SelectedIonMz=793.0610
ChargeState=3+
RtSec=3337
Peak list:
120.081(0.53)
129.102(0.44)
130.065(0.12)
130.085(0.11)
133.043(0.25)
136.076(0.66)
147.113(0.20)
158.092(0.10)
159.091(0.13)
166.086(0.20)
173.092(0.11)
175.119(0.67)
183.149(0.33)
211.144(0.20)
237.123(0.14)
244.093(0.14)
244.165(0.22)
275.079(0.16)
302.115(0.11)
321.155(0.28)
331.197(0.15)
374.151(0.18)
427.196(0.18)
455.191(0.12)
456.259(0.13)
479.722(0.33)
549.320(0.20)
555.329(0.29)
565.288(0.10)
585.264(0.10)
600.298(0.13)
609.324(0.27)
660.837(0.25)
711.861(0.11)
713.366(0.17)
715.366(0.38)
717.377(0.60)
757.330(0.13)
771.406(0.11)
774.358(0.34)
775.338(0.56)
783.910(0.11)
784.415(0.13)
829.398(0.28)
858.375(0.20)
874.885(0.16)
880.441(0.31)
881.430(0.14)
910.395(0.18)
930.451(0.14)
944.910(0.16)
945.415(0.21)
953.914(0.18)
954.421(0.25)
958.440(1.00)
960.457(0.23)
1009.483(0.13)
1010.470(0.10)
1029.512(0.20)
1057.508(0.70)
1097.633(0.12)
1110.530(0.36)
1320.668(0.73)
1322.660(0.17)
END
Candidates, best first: {"RAEVVC[+57.0215]NEVPLTEYPSEGLSK": 0.99}
Mods: carbamidomethylation on C6 | Calculated mass: 2376.1631 Da | Bonds covered: 10 of 20 | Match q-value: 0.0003 | Species: Dicentrarchus labrax | Stretches of unproven order: R1-V4, C6-N7, P10-L11, P15-S20
Peak annotations: 958.440: b8, 1320.668: y12, 1057.508: b9, 136.076: imm(Y), 717.377: y7, 129.102: y1-H2O, 1110.530: y10, 479.722: b8 2+, 183.149: int. PL-CO, 880.441: y8, 555.329: b5, 829.398: b7, 133.043: imm(C(cam)), 660.837: y12 2+, 147.113: y1, 211.144: int. PL, 1029.512: a9, 374.151: int. VC[+57.0215]N, 275.079: int. C[+57.0215]N, 244.093: int. NE, 930.451: a8, 1009.483: y9, 456.259: b4, 130.085: y1-NH3

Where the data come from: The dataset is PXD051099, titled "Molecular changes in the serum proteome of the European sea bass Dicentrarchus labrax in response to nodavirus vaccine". organism=Dicentrarchus labrax. The sample: material: blood serum. Enzyme used for proteolysis: trypsin. Spectra from Orbitrap Exploris 480.